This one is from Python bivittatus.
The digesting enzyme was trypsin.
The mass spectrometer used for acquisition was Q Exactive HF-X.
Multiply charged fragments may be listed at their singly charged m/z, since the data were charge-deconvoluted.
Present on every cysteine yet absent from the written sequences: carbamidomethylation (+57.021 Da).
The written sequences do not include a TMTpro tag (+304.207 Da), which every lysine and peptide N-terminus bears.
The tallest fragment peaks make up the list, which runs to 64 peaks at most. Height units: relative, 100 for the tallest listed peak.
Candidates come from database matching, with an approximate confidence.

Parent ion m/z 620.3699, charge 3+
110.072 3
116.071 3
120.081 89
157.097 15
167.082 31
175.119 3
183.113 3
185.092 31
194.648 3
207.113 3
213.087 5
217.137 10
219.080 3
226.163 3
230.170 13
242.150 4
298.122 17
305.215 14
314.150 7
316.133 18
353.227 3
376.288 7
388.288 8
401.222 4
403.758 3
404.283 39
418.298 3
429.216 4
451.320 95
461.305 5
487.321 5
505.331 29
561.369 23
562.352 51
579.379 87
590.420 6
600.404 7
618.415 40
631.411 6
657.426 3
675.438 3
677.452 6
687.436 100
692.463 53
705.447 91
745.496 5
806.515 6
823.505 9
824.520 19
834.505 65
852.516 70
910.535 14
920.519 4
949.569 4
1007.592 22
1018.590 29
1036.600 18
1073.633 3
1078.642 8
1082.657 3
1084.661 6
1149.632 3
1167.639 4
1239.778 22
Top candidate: VTLSFPSMLQK
Certainty: 99%
Modifications: only the fixed ones
Calculated monoisotopic mass: 1858.0883 Da
Precursor error: -0.3 ppm
Protein match: Aminopeptidase (NPEPPS, A0A9F2KV83)
Location: 85-95
Organism: Python bivittatus
Neutral mass: 1858.088 Da
Order not fixed by the main ion series: none
Peaks accounted for: 120.081 = imm F, 157.097 = PS-CO internal, 167.082 = PS-H2O internal, 185.092 = PS internal, 219.080 = SM internal, 226.163 = y1^2+, 242.150 = LQ internal, 298.122 = PSM-H2O internal, 305.215 = tag ion, 316.133 = PSM internal, 376.288 = a1, 404.283 = b1, 429.216 = PSML internal, 451.320 = y1, 487.321 = b2-H2O, 505.331 = b2, 561.369 = y2-H2O, 562.352 = y2-NH3, 579.379 = y2, 590.420 = a3, 600.404 = b3-H2O, 618.415 = b3, 675.438 = y3-NH3, 677.452 = a4, 687.436 = b4-H2O, 692.463 = y3, 705.447 = b4, 823.505 = y4, 824.520 = a5, 834.505 = b5-H2O, 852.516 = b5, 910.535 = y5, 949.569 = b6, 1007.592 = y6, 1018.590 = b7-H2O, 1036.600 = b7, 1149.632 = b8-H2O, 1167.639 = b8